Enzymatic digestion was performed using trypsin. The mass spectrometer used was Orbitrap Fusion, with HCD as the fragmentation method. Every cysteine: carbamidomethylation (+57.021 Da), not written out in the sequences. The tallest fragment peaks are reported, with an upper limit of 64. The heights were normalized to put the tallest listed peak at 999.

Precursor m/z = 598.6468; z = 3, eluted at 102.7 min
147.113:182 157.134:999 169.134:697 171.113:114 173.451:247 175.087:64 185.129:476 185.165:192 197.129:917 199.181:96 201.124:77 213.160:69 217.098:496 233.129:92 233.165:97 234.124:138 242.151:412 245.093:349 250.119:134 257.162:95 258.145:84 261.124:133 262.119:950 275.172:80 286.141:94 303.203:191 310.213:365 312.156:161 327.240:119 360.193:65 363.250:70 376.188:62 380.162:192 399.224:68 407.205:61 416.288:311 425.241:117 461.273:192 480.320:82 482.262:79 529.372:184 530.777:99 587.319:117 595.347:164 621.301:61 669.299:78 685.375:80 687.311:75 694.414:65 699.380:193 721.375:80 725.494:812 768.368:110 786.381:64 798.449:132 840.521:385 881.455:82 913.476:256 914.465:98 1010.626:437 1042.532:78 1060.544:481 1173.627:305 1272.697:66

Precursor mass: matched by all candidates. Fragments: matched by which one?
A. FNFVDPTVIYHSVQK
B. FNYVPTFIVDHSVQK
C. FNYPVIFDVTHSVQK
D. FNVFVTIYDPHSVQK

C
Per candidate, the matched b and y ions number 4 for A, 8 for B, 15 for C and 4 for D.

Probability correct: 0.99
Peak labels: {"y1": 147.11, "a2": 234.12, "b2-NH3": 245.09, "y2-H2O": 257.16, "y2-NH3": 258.15, "b2": 262.12, "y2": 275.17, "int. PVI": 310.21, "int. YPV": 360.19, "int. IFD": 376.19, "y4": 461.27, "y9(2+)": 530.78, "y10(2+)": 587.32, "b5": 621.30, "y12(2+)": 685.38, "y6": 699.38, "y7": 798.45, "b7": 881.46, "y8": 913.48, "y9-H2O": 1042.53, "y9": 1060.54, "y10": 1173.63, "y11": 1272.70}